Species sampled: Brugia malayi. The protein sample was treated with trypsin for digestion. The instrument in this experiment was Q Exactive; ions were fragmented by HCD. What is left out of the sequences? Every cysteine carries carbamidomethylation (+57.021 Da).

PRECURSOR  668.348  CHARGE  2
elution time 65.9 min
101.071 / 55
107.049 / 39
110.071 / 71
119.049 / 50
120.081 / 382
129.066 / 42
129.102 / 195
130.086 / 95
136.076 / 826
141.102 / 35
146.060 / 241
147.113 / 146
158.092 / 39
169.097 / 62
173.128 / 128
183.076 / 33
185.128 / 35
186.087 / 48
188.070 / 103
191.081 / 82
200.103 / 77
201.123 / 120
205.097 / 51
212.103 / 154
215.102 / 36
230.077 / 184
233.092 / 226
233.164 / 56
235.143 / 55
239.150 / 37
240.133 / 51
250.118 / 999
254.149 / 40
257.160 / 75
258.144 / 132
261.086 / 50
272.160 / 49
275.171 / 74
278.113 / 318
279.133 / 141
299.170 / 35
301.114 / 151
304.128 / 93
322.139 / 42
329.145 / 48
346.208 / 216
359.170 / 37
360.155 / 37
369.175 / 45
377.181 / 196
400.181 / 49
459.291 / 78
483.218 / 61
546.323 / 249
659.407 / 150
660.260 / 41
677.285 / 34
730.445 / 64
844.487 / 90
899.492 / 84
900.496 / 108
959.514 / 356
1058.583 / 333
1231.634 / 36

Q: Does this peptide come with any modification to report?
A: No modifications to list.

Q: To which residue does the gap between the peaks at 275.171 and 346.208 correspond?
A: Difference 71.037, in line with alanine (A) (residue mass 71.037).

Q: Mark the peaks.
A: 101.071 (imm. Q); 129.102 (y1-H2O); 130.086 (y1-NH3); 136.076 (imm. Y); 147.113 (y1); 158.092 (int NA-CO); 173.128 (int IS-CO); 185.128 (int AI); 186.087 (int NA); 200.103 (int AQ); 201.123 (int IS); 215.102 (int VD); 230.077 (int DN); 250.118 (a2); 254.149 (int AIS-H2O); 257.160 (y2-H2O); 258.144 (y2-NH3); 261.086 (b2-NH3); 272.160 (int AIS); 275.171 (y2); 278.113 (b2); 299.170 (int NAI); 301.114 (int DNA); 329.145 (int VDN); 346.208 (y3); 359.170 (b3-H2O); 360.155 (b3-NH3); 377.181 (b3); 400.181 (int VDNA); 459.291 (y4); 546.323 (y5); 659.407 (y6); 660.260 (b6-NH3); 677.285 (b6); 730.445 (y7); 844.487 (y8); 959.514 (y9); 1058.583 (y10)

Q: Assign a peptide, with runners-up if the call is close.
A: NYVDNAISIAQK (prob. 0.99)

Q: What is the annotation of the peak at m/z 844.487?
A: That's y8 at m/z 844.487, in other words the last 8 residues (NAISIAQK), charge 1+.